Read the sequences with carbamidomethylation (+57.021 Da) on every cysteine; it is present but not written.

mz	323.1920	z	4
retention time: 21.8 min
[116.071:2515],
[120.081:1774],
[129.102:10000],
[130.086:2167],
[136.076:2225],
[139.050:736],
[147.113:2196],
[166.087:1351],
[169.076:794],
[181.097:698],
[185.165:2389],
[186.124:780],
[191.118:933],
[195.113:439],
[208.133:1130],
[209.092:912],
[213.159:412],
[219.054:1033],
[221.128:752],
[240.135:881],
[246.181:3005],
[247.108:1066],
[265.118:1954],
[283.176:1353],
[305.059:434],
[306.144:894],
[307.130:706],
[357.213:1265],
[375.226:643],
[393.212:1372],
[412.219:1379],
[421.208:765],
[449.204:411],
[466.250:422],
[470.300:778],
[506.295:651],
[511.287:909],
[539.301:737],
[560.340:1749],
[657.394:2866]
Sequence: VIKEYPGKEVK, almost certain, 99%
Chemical formula: C60H100N14O17 | Bond coverage: 7 of 10 | Measured neutral mass: 1288.739 Da
Ion assignments:
129.102  y1-H2O
130.086  y1-NH3
136.076  Imm-Y
147.113  y1
185.165  a2
213.159  b2
246.181  y2
283.176  PGK internal
357.213  y3-H2O
375.226  y3
412.219  PGKE internal
421.208  KEY internal
466.250  y8-H2O++
470.300  b4
511.287  PGKEV internal
539.301  y9++
560.340  y5
657.394  y6

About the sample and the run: The sample analysed here came from Homo sapiens. enzyme=trypsin. Fragmentation by HCD.